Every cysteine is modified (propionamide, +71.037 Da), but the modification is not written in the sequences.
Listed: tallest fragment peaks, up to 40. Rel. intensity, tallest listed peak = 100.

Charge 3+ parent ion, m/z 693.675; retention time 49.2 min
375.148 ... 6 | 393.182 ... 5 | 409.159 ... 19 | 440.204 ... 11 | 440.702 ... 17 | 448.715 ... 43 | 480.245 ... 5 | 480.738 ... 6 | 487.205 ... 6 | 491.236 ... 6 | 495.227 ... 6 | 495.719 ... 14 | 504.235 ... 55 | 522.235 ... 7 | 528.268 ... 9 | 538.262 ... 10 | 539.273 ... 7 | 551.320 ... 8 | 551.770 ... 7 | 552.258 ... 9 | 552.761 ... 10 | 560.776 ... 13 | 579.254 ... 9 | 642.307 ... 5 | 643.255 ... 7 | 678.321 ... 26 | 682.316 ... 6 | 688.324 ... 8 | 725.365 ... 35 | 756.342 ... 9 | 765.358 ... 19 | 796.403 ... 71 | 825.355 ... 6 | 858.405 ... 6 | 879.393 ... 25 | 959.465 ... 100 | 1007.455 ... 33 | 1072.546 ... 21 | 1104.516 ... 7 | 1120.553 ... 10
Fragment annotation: 959.465 is y8 | 796.403 is y7 | 504.235 is b9(2+) | 725.365 is y6 | 1007.455 is b9 | 678.321 is b6 | 879.393 is b8 | 1072.546 is y9 | 765.358 is b7 | 495.719 is b9-NH3(2+) | 560.776 is b10(2+) | 440.204 is b8(2+) | 1120.553 is b10 | 552.761 is b10-NH3(2+)+i | 528.268 is y9-NH3(2+) | 756.342 is b13-NH3(2+) | 552.258 is b10-NH3(2+) | 579.254 is b5 | 551.320 is y5 | 551.770 is b10-H2O(2+) | 495.227 is b9-H2O(2+) | 642.307 is b11(2+) | 480.245 is y8(2+)
Candidates:
#1 [+26.0157]-KDHGDVSNQLYACYAIGK - 0.80
Precursor neutral mass: 2078.003 Da

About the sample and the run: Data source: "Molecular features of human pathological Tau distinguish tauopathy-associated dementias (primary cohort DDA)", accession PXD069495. Sampled organism(s): Homo sapiens. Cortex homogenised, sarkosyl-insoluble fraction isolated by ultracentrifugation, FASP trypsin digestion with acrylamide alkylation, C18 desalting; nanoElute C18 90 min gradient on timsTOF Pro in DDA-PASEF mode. Experimental condition: material: cerebral cortex; clinical group: chronic traumatic encephalopathy; extract: sarkosyl-insoluble fraction. Enzymatic digestion was performed using trypsin. The measurements were made on timsTOF Pro.